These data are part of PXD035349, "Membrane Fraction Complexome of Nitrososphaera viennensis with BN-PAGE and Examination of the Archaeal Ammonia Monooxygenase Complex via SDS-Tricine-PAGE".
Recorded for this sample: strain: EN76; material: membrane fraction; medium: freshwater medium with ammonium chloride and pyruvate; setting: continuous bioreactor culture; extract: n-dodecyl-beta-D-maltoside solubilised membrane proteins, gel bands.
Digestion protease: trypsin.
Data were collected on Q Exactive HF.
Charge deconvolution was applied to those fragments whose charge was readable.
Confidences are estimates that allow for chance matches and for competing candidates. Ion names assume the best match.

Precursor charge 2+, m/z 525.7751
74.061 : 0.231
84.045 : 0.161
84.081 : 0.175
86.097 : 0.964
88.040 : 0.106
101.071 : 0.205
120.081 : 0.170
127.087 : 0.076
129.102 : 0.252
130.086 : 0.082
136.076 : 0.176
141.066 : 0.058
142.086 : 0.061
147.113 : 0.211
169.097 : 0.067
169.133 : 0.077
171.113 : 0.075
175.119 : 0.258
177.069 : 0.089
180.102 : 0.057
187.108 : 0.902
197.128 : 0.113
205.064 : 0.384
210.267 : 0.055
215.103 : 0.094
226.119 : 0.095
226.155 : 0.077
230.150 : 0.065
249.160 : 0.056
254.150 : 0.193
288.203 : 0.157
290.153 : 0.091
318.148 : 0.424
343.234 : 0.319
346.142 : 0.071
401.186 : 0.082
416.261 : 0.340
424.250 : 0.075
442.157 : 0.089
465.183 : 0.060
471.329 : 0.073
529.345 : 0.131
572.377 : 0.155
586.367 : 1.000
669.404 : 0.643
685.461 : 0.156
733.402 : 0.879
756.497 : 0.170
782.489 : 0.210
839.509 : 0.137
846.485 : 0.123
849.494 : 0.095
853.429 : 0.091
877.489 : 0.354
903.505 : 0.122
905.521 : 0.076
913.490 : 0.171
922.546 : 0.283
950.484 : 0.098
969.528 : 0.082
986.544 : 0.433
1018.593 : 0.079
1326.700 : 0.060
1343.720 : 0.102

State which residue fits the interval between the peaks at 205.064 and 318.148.
The residue mass of leucine or isoleucine (L/I) is 113.084, which matches the gap of 113.084.

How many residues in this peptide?
Peptide length = 9 residues.

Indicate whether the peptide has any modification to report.
The answer is yes: oxidation on M1 and oxidation on M4.

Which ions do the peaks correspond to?
y1 +R at 175.119, y2 +L at 288.203, y3 +Q at 416.261, y4 +I at 529.345, y5 +G at 586.367, y6 +M[Oxidation] at 733.402, y7 +L at 846.485, y8 +G at 903.505, b2 +M[Oxidation]G at 205.064, b3 +L at 318.148, b4 +M[Oxidation] at 465.183, y6-CH4SO at 669.404, y7-CH4SO at 782.489, y8-CH4SO at 839.509, b2-CH4SO at 141.066, b3-CH4SO at 254.150, b4-CH4SO at 401.186, a2 at 177.069, a3 at 290.153, immonium Q-NH3 at 84.045, immonium L/I at 86.097, immonium Q at 101.071

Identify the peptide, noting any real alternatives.
* M[Oxidation]GLM[Oxidation]GIQLR (confident)

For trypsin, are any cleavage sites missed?
Zero.

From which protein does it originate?
Small ribosomal subunit protein uS3 (rps3p, A0A060HGH8), residues 173 to 181.

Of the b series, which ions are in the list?
b2, b3 and b4.

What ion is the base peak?
m/z 586.367 = y5; the last 5 residues (GIQLR), charge 1+.